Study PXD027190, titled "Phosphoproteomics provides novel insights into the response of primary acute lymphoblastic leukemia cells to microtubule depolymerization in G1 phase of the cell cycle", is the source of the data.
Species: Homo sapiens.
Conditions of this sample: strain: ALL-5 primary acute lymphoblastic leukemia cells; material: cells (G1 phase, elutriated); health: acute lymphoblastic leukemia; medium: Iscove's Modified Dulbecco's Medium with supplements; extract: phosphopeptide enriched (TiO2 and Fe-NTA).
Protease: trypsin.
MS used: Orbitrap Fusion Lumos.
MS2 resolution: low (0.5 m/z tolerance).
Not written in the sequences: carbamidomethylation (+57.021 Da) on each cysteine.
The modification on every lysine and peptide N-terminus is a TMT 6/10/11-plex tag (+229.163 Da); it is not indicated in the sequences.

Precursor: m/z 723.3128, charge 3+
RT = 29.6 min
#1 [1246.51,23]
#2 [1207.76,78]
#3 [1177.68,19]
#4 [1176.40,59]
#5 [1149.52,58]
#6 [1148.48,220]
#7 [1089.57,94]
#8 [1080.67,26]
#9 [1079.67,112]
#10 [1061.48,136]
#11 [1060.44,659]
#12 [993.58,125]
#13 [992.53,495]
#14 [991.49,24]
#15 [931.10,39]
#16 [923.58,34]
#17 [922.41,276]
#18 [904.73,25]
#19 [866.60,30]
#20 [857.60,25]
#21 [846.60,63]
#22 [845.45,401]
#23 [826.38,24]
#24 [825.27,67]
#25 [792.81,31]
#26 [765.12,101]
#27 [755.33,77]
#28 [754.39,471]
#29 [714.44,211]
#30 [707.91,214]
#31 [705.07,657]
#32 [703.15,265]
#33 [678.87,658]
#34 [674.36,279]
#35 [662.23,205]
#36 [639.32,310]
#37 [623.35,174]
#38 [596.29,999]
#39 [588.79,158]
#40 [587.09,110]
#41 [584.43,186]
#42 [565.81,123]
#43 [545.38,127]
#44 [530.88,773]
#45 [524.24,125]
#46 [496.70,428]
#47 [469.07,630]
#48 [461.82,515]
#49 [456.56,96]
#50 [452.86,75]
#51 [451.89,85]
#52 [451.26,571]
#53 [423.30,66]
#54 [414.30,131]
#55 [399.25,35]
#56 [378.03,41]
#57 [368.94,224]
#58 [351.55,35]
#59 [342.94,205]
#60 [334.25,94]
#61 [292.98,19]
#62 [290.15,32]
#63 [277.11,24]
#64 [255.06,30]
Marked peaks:
m/z 290.15: y2
m/z 423.30: b5 2+
m/z 461.82: y8 2+
m/z 524.24: y4
m/z 545.38: y9 2+
m/z 584.43: b3
m/z 588.79: y10 2+
m/z 623.35: b9-H3PO4 2+
m/z 639.32: y5
m/z 662.23: y11 2+
m/z 707.91: b10 2+
m/z 754.39: y6
m/z 755.33: y6 isotope
m/z 792.81: y13 2+
m/z 825.27: y7
m/z 826.38: y7 isotope
m/z 845.45: b5
m/z 846.60: b5 isotope
m/z 857.60: b13-H2O 2+
m/z 866.60: b13 2+
m/z 922.41: y8
m/z 923.58: y8 isotope
m/z 931.10: b14-H2O 2+
m/z 991.49: y9-H3PO4
m/z 992.53: b6
m/z 993.58: b6 isotope
m/z 1079.67: b7
m/z 1080.67: b7 isotope
m/z 1176.40: y10
m/z 1246.51: b8
Proposed peptide: LLQTCFSS(+79.97)PADDSM(+15.99)DR
Confidence: high
Close rivals: n/a
Molecular formula: C83[13C]4H140N22[15N]O35PS2; Calculated mass: 2166.9166 Da; Explained intensity: 36%; Bond coverage: 11 of 15; Species: Homo sapiens